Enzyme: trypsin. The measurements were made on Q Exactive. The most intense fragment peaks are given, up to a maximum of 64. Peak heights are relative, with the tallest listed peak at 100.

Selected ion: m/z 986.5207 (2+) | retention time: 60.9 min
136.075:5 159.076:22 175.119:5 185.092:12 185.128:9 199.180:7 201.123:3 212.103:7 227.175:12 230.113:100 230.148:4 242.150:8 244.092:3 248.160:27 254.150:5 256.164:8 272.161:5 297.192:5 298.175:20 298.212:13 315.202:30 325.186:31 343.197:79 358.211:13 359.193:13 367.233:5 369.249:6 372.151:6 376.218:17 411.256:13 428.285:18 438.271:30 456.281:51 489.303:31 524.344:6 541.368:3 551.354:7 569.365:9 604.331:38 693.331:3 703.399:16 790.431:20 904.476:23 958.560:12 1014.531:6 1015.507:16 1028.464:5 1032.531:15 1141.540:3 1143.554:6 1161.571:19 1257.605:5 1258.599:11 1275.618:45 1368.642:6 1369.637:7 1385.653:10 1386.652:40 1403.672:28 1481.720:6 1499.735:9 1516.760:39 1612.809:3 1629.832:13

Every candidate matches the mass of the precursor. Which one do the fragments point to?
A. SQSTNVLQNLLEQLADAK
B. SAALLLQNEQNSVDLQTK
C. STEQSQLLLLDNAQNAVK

Best fit: B

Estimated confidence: confident, 99%
Fragment assignments: 248.160 (y2); 376.218 (y3); 489.303 (y4); 604.331 (y5); 703.399 (y6); 790.431 (y7); 904.476 (y8); 1032.531 (y9); 1161.571 (y10); 1275.618 (y11); 1403.672 (y12); 1516.760 (y13); 1629.832 (y14); 159.076 (b2); 230.113 (b3); 343.197 (b4); 456.281 (b5); 569.365 (b6); 230.148 (y2-H2O); 358.211 (y3-H2O); 359.193 (y3-NH3); 1015.507 (y9-NH3); 1143.554 (y10-H2O); 1257.605 (y11-H2O); 1258.599 (y11-NH3); 1385.653 (y12-H2O); 1386.652 (y12-NH3); 693.331 (y12-H2O++); 1499.735 (y13-NH3); 1612.809 (y14-NH3); 212.103 (b3-H2O); 325.186 (b4-H2O); 438.271 (b5-H2O); 551.354 (b6-H2O); 315.202 (a4); 428.285 (a5); 541.368 (a6); 185.128 (internal AL); 199.180 (internal LL-CO); 227.175 (internal LL); 242.150 (internal LQ); 244.092 (internal NE); 256.164 (internal AAL); 298.212 (internal ALL); 369.249 (internal AALL); 372.151 (internal QNE)